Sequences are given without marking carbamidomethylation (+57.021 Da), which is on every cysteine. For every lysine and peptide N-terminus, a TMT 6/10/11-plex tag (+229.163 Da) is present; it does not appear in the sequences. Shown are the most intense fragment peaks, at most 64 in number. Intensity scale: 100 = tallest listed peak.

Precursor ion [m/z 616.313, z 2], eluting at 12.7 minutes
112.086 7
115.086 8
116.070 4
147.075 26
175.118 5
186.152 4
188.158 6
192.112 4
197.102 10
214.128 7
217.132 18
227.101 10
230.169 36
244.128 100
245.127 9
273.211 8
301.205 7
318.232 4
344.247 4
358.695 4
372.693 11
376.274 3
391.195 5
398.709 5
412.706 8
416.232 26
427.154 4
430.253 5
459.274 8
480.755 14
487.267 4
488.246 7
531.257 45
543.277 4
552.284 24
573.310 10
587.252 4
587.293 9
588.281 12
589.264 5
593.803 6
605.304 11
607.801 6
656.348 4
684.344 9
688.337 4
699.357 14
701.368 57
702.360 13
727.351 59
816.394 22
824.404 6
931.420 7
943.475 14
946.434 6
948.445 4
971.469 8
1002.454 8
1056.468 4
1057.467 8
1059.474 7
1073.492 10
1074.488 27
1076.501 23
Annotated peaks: 147.075 y1 +Q, 244.128 y2 +P, 391.195 y3 +F, 488.246 y4 +P, 701.368 y6 +GR, 816.394 y7 +D, 931.420 y8 +D, 301.205 b1 +A, 416.232 b2 +D, 531.257 b3 +D, 588.281 b4 +G, 372.693 b5++ +R, 543.277 b8++ +PFP, 227.101 y2-NH3, 684.344 y6-NH3, 727.351 b5-NH3, 824.404 b6-NH3, 412.706 b6-NH3++, 971.469 b7-NH3, 273.211 a1, 607.801 parent-NH3++, 214.128 internal-GR, 217.132 internal-PF-CO, 245.127 internal-PF, 112.086 imm. R-NH3, 230.169 whole tag
Proposed sequence: ADDGRPFPQ
Assignment confidence: 99%
Other candidates: none in contention
Modified residues: only the fixed ones; Calculated mass: 1230.6196 Da; Bonds covered: 8 of 8; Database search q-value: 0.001

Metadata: enzyme=trypsin. Peptide fragmentation: HCD.